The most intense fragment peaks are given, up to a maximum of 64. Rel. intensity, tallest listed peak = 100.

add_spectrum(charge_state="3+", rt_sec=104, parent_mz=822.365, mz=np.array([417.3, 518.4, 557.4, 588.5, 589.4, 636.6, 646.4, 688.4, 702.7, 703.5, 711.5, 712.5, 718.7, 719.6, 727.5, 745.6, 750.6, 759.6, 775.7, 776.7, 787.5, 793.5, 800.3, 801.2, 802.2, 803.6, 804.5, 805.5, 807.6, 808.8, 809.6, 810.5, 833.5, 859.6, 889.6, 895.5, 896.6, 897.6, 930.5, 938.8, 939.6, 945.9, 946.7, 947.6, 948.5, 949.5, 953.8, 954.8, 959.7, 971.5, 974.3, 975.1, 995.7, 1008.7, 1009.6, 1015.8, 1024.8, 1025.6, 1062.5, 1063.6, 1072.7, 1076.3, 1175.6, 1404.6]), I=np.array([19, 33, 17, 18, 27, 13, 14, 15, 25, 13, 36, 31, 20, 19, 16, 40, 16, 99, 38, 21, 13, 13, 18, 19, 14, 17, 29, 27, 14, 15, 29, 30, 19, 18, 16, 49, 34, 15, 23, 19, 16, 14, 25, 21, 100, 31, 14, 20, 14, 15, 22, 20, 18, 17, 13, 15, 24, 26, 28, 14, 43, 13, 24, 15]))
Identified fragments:
ion	m/z
y3 +IER	417.3
y4 +T	518.4
y5 +A	589.4
y7 +DE	833.5
y8 +N(deam)	948.5
y14^2+	809.6
y15^2+ +C(cam)	889.6
b5	557.4
b6 +M	688.4
b9 +C(cam)DV	1062.5
b12 +LDN	1404.6
b13^2+ +I	759.6
b13-H2O^2+	750.6
b19-H2O^2+	1072.7
y10^2+ or b10^2+	588.5
y12^2+ or b12^2+	702.7
y10 or b10	1175.6
y8 isotope	949.5
b9 isotope	1063.6
Candidates, best first: {"ELAGWMC(cam)DVLDNIN(deam)DEATIER": "strong", "ELAGWMC(cam)DVLDN(deam)INDEATIER": "very weak"}
The peaks do not settle the modification site.
Mods: carbamidomethylation on C7 and deamidation on N14; Molecular formula: C103H161N27O39S2; Theoretical neutral mass: 2464.0886 Da; Intensity explained: 39%; Bonds covered: 10 of 20; Stretches of unproven order: E1-W5, D8-V9, L10-N12, D15-E16, I19-R21

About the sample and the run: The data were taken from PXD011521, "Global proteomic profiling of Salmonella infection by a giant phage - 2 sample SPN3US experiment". Digestion of the proteins employed trypsin. Instrument | LTQ Orbitrap Velos. Fragment m/z values are accurate only to about 0.5.